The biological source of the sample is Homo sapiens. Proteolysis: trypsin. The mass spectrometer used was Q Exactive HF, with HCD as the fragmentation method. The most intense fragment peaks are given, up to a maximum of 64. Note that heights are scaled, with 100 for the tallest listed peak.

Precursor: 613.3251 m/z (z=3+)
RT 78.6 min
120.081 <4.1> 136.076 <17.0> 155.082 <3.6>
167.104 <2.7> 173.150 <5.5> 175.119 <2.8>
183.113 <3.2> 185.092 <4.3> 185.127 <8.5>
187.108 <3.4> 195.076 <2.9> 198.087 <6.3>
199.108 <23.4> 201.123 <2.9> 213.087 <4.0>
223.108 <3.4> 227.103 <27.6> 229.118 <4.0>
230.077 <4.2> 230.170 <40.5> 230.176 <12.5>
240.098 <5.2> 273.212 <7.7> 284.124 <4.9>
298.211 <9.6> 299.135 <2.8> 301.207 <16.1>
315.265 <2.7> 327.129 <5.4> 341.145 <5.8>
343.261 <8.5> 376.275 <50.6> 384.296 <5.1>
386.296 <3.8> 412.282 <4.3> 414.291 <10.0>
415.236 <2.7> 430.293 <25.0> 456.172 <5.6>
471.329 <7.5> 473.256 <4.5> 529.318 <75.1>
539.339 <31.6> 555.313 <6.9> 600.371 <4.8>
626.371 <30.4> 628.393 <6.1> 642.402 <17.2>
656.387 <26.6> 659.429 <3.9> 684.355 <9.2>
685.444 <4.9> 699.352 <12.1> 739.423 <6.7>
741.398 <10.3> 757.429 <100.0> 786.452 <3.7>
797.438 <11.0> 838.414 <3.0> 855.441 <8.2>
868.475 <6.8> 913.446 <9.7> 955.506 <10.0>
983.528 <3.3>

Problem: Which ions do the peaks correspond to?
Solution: 376.275 y1+ +K(tmt) | 539.339 y2+ +Y | 626.371 y3+ +S | 741.398 y4+ +D | 855.441 y5+ +N | 301.207 b1+ +(tmt)-A | 414.291 b2+ +L | 529.318 b3+ +D | 642.402 b4+ +L | 757.429 b5+ +D | 983.528 b7+ +PE | 838.414 y5-NH3+ | 739.423 b5-H2O+ | 273.212 a1+ | 386.296 a2+ | 185.092 DP-CO internal | 199.108 PE-CO internal | 201.123 LD-CO internal | 213.087 DP internal | 227.103 PE internal | 229.118 LD internal | 230.077 ND internal | 341.145 PEN internal | 456.172 DPEN internal | 136.076 imm Y | 230.170 whole tag

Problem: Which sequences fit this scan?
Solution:
1) (tmt)-ALDLDPENDSYK(tmt) (confidence 99%)

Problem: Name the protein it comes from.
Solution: Small glutamine-rich tetratricopeptide repeat-containing protein beta (SGTB, Q96EQ0), residues 179 to 190.

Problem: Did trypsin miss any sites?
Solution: None.

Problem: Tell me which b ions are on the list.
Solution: b1, b2, b3, b4, b5 and b7.

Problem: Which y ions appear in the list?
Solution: y1, y2, y3, y4 and y5.